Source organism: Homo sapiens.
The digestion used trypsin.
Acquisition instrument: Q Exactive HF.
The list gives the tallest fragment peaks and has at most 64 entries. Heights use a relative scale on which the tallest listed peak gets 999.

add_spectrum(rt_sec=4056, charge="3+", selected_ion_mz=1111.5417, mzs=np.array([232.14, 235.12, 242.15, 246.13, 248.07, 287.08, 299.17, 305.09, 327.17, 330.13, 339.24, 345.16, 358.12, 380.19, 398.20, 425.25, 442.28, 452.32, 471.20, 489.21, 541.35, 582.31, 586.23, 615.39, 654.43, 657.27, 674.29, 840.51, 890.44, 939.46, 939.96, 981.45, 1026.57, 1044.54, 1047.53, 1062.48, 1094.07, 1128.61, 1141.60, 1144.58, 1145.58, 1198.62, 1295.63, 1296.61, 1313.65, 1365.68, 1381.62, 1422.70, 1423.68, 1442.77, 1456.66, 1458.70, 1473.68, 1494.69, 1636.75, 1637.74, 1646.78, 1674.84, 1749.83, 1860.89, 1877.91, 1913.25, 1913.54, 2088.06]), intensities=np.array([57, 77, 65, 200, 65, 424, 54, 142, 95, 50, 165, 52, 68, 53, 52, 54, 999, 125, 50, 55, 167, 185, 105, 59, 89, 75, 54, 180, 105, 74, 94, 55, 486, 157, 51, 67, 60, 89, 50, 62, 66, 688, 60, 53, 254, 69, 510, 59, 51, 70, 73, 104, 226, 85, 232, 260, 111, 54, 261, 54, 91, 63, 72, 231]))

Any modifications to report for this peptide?
Yes - carbamidomethylation on C3, carbamidomethylation on C18 and deamidation on N19.

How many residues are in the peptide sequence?
It has 30 residues.

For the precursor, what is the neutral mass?
3331.603 Da, i.e. (m/z − 1.00728) × 3.

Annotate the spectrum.
y(2) +GR at 232.14; y(4) +PI at 442.28; y(5) +V at 541.35; y(6) +L at 654.43; y(7) +W at 840.51; y(9) +GE at 1026.57; y(10) +D at 1141.60; y(11) +G at 1198.62; y(12) +N(+0.98) at 1313.65; y(13) +C(+57.02) at 1473.68; y(14) +Y at 1636.75; y(15) +L at 1749.83; y(16) +K at 1877.91; y(16) 2+ at 939.46; y(18) +PI at 2088.06; y(18) 2+ at 1044.54; y(19) 2+ +V at 1094.07; y(24) 2+ at 1365.68; y(25) 2+ +N at 1422.70; b(3) +GSC(+57.02) at 305.09; b(5) +IA at 489.21; b(7) +NA at 674.29; b(27) 2+ at 1494.69; y(4)-NH3 at 425.25; y(12)-H2O at 1295.63; y(12)-NH3 at 1296.61; y(13)-NH3 at 1456.66; y(16)-NH3 at 1860.89; b(3)-H2O at 287.08; b(5)-H2O at 471.20; b(6)-NH3 at 586.23; b(7)-NH3 at 657.27; internal SC(+57.02) at 248.07; internal IAN at 299.17; internal AEE at 330.13; internal PIK at 339.24; internal C(+57.02)IA at 345.16; internal PIKL at 452.32; internal PIKLY at 615.39; y(16) 2+ 13C at 939.96; y(14) 13C at 1637.74

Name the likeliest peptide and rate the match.
1. GSC(+57.02)IANAEEVDVPIKLYC(+57.02)N(+0.98)GDGEWLVPIGR (confident)

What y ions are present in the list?
y2, y4, y5, y6, y7, y9, y10, y11, y12, y13, y14, y15, y16, y18, y19, y24 and y25.

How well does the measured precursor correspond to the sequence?
By calculation the m/z is 1111.5357, which means an error of +5.4 ppm.